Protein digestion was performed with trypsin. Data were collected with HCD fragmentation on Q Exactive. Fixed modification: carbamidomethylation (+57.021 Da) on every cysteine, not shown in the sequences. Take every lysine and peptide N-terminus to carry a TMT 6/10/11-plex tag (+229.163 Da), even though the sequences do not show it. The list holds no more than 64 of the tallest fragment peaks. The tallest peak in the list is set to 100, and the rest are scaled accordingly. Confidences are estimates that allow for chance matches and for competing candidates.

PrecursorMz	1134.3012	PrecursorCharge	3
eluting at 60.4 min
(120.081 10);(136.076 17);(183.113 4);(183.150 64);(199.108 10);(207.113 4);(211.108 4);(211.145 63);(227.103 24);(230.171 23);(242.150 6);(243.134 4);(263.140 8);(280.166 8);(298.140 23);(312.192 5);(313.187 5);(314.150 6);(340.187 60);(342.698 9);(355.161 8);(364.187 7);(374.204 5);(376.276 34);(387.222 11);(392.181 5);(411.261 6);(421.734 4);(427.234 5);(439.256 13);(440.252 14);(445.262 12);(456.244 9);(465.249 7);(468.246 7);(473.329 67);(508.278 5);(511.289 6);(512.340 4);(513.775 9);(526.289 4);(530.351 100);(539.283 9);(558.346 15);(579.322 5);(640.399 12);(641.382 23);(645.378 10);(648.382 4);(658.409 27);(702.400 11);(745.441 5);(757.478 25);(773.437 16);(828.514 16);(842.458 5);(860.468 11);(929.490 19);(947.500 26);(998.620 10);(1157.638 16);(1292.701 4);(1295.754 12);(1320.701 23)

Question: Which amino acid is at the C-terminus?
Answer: Lysine, i.e. K.

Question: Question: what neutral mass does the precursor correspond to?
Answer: 3399.882 Da. Working: subtract the proton mass 1.00728 from the m/z, then multiply by 3.

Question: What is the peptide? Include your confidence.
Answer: GSALSGASSPLYPLEVSFLPEAGLAVQGPK (firm)

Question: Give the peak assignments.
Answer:
120.081 immonium F
136.076 immonium Y
183.150 int. PL-CO
199.108 int. PE-CO
211.145 int. PL
227.103 int. PE
230.171 cleaved tag
242.150 int. AGL
243.134 int. LE
298.140 int. PEA
313.187 int. AGLA
340.187 int. PLE
355.161 int. PEAG
376.276 y1
439.256 int. PLEV
445.262 b3
468.246 int. PEAGL
473.329 y2
512.340 y3-H2O
526.289 int. PLEVS
530.351 y3
539.283 int. PEAGLA
558.346 b4
640.399 y4-H2O
641.382 y4-NH3
645.378 b5
648.382 y11++
658.409 y4
702.400 b6
745.441 a7
757.478 y5
773.437 b7
828.514 y6
842.458 b8-H2O
860.468 b8
929.490 b9-H2O
947.500 b9
998.620 y8
1157.638 b11
1292.701 a12
1295.754 y11
1320.701 b12

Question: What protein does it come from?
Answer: Nascent polypeptide-associated complex subunit alpha, muscle-specific form (Naca, P70670), residues 710 to 739.

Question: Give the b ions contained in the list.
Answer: b3, b4, b5, b6, b7, b8, b9, b11 and b12.

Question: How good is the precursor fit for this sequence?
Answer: Compared with the calculated m/z (1134.2971), the error amounts to +3.6 ppm.

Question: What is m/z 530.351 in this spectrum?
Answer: m/z 530.351 is identified as y3, representing the last 3 residues (GPK), charge 1+.